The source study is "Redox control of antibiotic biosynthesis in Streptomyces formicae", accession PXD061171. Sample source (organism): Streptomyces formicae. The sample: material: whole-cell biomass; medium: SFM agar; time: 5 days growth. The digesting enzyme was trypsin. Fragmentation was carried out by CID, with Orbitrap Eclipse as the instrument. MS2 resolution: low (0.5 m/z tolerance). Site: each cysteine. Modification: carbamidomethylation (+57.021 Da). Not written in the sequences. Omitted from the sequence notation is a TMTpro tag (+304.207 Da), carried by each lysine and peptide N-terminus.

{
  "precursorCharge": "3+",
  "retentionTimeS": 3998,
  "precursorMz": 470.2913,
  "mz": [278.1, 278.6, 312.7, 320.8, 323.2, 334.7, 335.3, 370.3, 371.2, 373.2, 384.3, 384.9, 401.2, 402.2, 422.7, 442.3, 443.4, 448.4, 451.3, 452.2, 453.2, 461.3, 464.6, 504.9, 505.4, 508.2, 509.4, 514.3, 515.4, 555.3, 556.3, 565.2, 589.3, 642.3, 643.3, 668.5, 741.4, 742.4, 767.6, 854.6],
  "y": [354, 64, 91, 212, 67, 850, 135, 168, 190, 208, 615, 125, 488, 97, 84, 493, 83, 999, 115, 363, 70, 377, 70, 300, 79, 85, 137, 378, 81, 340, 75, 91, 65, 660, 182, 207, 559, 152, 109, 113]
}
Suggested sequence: HLLVQLPER [0.99]
Modifications: only the fixed ones; Formula: C58[13C]7H110N16[15N]2O16; Theoretical neutral mass: 1407.8523 Da; Precursor mass error: -0.1 ppm; Measured neutral mass: 1407.852 Da
Labelled peaks:
m/z 278.1: b2++
m/z 312.7: y5-H2O++
m/z 334.7: b3++
m/z 371.2: y6++
m/z 384.3: b4++
m/z 401.2: y3
m/z 402.2: y3 iso1
m/z 442.3: b1
m/z 443.4: b1 iso1
m/z 448.4: b5++
m/z 464.6: precursor-H2O+++
m/z 504.9: b6++
m/z 514.3: y4
m/z 515.4: y4 iso1
m/z 555.3: b2
m/z 556.3: b2 iso1
m/z 642.3: y5
m/z 643.3: y5 iso1
m/z 668.5: b3
m/z 741.4: y6
m/z 742.4: y6 iso1
m/z 767.6: b4
m/z 854.6: y7